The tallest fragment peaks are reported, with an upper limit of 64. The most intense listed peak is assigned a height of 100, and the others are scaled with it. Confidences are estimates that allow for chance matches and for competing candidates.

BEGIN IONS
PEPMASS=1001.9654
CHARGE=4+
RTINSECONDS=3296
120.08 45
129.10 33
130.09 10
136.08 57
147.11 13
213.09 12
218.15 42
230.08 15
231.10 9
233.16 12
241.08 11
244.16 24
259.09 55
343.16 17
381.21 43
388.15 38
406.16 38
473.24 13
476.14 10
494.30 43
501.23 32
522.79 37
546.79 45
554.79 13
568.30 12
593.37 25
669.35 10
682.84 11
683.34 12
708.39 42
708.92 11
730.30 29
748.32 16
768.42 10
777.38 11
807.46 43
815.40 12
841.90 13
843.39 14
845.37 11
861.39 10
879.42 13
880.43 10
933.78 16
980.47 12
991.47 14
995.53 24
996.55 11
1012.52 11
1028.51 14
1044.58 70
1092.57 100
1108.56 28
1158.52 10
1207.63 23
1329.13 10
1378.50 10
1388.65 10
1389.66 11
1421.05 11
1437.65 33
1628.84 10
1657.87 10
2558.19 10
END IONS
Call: EEFINDISGGKPLEVEMAGIEYM[+15.9949]NDDPGMVDVLYAK
ID confidence: more likely than not
Close rivals: EEFINDISGGKPLEVEM[+15.9949]AGIEYMNDDPGMVDVLYAK - less likely
Precursor neutral mass: 4003.832 Da
Peak annotations (best match): [(120.08, "imm(F)"), (129.10, "y1-H2O+"), (130.09, "y1-NH3+"), (136.08, "imm(Y)"), (147.11, "y1+"), (213.09, "internal DP"), (218.15, "y2+"), (230.08, "internal ND"), (231.10, "a2+"), (241.08, "b2-H2O+"), (259.09, "b2+"), (343.16, "internal IND"), (381.21, "y3+"), (388.15, "b3-H2O+"), (406.16, "b3+"), (494.30, "y4+"), (501.23, "b4-H2O+"), (546.79, "y10++"), (568.30, "internal PLEVE"), (593.37, "y5+"), (708.39, "y6+"), (730.30, "b6-H2O+"), (748.32, "b6+"), (807.46, "y7+"), (843.39, "b7-H2O+"), (861.39, "b7+"), (879.42, "b16++"), (980.47, "b18++"), (995.53, "y9+"), (1092.57, "y10+"), (1628.84, "b15+")]

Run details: The material is from Homo sapiens. Protease: trypsin. The data were collected using HCD fragmentation.